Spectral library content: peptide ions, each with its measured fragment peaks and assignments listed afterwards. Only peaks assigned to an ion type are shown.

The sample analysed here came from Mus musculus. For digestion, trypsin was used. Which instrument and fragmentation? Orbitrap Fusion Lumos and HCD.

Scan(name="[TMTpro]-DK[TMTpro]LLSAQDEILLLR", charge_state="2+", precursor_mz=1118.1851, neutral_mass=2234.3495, masses=[175.119, 305.214, 420.242, 627.458, 740.437, 756.499, 804.958, 852.546, 861.501, 908.565, 918.042, 965.623, 1078.707, 1109.182, 1157.654, 1270.734, 1383.817, 1479.868, 1816.109], heights=[37, 15, 22, 32, 20, 100, 75, 21, 39, 35, 22, 15, 20, 13, 30, 27, 29, 19, 20], ann=["y1", "whole tag", "b1", "y5", "b8++", "y6", "b9++", "b2", "b10++", "y13++", "b11++", "b3", "b4", "p-H2O++", "y10", "y11", "y12", "b8", "y13"])
P(correct): 99%

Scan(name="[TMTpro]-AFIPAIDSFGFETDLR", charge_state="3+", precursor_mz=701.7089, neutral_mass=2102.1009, masses=[120.081, 141.102, 169.097, 175.119, 271.176, 282.182, 288.203, 376.251, 397.208, 495.325, 504.279, 523.320, 608.410, 633.322, 636.404, 780.388, 804.495, 837.410, 917.575, 984.480, 1071.512, 1101.623, 1186.538, 1299.613, 1300.619], heights=[27, 9, 22, 10, 4, 4, 46, 18, 19, 6, 7, 59, 14, 8, 100, 10, 31, 41, 3, 12, 16, 4, 15, 3, 3], ann=["immonium F", "int. PA-CO", "int. PA", "y1", "y2-NH3", "int. IPA", "y2", "b1", "int. PAID", "a2", "y4", "b2", "a3", "y5", "b3", "y6", "b5", "y7", "b6", "y8", "y9", "b8-H2O", "y10", "y11", "y11 isotope"])
P(correct): 99%

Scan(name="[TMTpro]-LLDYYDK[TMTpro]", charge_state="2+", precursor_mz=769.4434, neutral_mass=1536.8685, masses=[136.076, 305.215, 390.304, 418.299, 451.321, 531.384, 566.348, 646.411, 729.412, 809.475, 892.474, 972.546, 1007.500, 1087.564, 1120.589], heights=[11, 42, 31, 74, 100, 18, 19, 59, 13, 17, 28, 10, 12, 29, 18], ann=["immonium Y", "whole tag", "a1", "b1", "y1", "b2", "y2", "b3", "y3", "b4", "y4", "b5", "y5", "b6", "y6"])
P(correct): 99%

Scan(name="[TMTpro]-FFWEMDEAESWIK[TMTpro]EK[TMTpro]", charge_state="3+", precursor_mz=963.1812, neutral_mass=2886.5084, masses=[159.091, 305.214, 424.288, 451.321, 452.283, 506.834, 571.357, 580.364, 599.353, 785.433, 914.471, 1012.665, 1045.510, 1160.540], heights=[48, 82, 54, 100, 94, 19, 22, 48, 82, 55, 58, 47, 24, 51], ann=["immonium W", "whole tag", "a1", "y1", "b1", "y3++", "a2", "y2", "b2", "b3", "b4", "y3", "b5", "b6"])
P(correct): 99%